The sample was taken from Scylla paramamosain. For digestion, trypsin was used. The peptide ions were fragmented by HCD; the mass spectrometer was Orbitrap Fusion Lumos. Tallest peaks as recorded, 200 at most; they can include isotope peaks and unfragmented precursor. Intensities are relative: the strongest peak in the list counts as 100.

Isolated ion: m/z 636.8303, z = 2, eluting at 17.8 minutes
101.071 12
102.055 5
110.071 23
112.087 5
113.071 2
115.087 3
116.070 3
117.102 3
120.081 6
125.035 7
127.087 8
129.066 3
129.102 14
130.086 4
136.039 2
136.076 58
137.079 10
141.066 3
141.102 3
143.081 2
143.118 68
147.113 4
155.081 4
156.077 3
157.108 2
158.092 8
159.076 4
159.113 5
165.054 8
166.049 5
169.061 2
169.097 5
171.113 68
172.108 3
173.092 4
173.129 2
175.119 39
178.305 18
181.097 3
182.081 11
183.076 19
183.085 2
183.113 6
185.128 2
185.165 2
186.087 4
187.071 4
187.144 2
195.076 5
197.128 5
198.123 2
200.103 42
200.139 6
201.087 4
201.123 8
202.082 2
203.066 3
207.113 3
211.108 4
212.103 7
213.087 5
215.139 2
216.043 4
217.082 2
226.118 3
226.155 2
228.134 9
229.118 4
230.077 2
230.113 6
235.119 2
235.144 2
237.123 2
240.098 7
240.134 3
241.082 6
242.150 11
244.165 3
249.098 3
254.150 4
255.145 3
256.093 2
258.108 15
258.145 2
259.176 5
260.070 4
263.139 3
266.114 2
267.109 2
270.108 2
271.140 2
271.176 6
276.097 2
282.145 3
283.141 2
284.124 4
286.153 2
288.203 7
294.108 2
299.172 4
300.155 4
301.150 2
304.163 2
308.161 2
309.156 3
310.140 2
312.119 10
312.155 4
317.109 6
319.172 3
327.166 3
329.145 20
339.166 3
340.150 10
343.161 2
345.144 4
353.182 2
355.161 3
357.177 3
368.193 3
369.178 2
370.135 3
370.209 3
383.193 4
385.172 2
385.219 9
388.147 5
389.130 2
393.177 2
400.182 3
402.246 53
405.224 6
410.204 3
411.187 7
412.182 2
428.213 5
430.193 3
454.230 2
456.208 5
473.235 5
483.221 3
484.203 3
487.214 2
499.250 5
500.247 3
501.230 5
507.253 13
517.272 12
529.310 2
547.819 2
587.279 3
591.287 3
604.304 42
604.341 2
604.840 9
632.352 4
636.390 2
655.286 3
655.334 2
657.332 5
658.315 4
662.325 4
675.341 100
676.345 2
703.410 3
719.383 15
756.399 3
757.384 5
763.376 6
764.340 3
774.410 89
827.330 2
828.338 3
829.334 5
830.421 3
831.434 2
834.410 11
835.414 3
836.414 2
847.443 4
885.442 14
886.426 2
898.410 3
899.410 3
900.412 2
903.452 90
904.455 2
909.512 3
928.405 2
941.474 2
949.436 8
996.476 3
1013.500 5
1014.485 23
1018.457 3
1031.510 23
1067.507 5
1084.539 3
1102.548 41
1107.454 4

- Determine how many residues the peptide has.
  Residue count: 12.

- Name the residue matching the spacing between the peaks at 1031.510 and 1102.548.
  Here the gap is 71.038, a match for alanine (A) with its residue mass of 71.037.

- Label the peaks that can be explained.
  175.12 = y1 +R, 288.20 = y2 +I, 402.25 = y3 +N, 517.27 = y4 +D, 604.30 = y5 +S, 675.34 = y6 +A, 774.41 = y7 +V, 903.45 = y8 +E, 1031.51 = y9 +Q, 1102.55 = y10 +A, 171.11 = b2 +AV, 242.15 = b3 +A, 370.21 = b4 +Q, 499.25 = b5 +E, 157.11 = y1-18, 158.09 = y1-17, 271.18 = y2-17, 385.22 = y3-17, 500.25 = y4-17, 587.28 = y5-17, 657.33 = y6-18, 658.32 = y6-17, 757.38 = y7-17, 885.44 = y8-18, 886.43 = y8-17, 1013.50 = y9-18, 1014.49 = y9-17, 507.25 = y9-18^2, 1084.54 = y10-18, 353.18 = b4-17, 143.12 = a2, 141.07 = int. AS-18, 159.08 = int. AS, 172.11 = int. AQ-28, 200.10 = int. AQ, 200.14 = int. NI-28, 201.12 = int. EV-28, 202.08 = int. DN-28, 203.07 = int. SD, 211.11 = int. EV-18, 228.13 = int. NI, 229.12 = int. EV, 230.08 = int. DN, 230.11 = int. QE-28, 240.10 = int. QE-18, 240.13 = int. VAS-18, 258.11 = int. QE, 258.15 = int. VAS, 282.15 = int. EVA-18, 299.17 = int. VAQ, 300.16 = int. EVA, 317.11 = int. SDN, 329.15 = int. AQE, 339.17 = int. QEV-18, 343.16 = int. DNI, 357.18 = int. QEV, 388.15 = int. ASDN, 428.21 = int. VAQE, 430.19 = int. SDNI, 101.07 = imm Q, 102.06 = imm E, 112.09 = imm R-17, 676.35 = y6 iso1, 904.46 = y8 iso1

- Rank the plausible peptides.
  1) AVAQEVASDNIR (0.99)